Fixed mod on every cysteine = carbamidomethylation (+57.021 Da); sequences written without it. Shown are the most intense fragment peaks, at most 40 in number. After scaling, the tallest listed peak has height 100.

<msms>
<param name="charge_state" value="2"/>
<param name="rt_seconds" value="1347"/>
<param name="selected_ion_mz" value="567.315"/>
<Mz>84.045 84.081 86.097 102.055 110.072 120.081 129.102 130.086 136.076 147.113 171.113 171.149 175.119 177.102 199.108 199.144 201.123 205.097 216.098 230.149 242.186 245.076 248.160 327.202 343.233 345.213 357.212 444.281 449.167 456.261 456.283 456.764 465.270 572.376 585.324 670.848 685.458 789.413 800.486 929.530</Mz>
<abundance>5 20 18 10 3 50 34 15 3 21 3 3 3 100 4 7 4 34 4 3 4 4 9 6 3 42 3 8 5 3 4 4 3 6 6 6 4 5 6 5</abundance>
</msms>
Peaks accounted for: {"a2": 177.102, "imm F": 120.081, "y3": 345.213, "b2": 205.097, "y1-H2O": 129.102, "y1": 147.113, "imm K-NH3": 84.081, "imm L/I": 86.097, "y1-NH3": 130.086, "imm E": 102.055, "y2": 248.160, "y4": 444.281, "y7": 800.486, "y5": 572.376, "y3-H2O": 327.202, "y8": 929.530, "b7": 789.413, "b4": 449.167, "imm E-H2O": 84.045, "y6": 685.458, "internal-PT": 199.108, "internal-ED": 245.076, "internal-DLKV": 456.283, "internal-LK": 242.186, "y8-H2O^2+": 456.261, "y6^2+": 343.233, "internal-DLK": 357.212, "y2-H2O": 230.149, "y8^2+": 465.270, "internal-PT-CO": 171.113}
Top candidate: GFEDLKVPTK [0.99]
Mods: none
Elemental formula: C52H84N12O16
Theoretical neutral mass: 1132.6128 Da
Share of listed intensity explained: 91%
Cleavages seen: 8 of 9
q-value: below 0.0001
Species: Aliivibrio salmonicida
Measured neutral mass: 1132.615 Da
Order taken from the database: G1-F2

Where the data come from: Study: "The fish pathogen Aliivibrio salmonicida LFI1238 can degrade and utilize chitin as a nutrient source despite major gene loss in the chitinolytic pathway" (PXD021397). Organism(s): Aliivibrio salmonicida LFI1238. Conditions of this sample: strain: LFI1238; medium: minimal medium with 1% beta-chitin as sole carbon source; time: mid-exponential phase. The digest was prepared with trypsin. Which instrument and fragmentation? Q Exactive and HCD.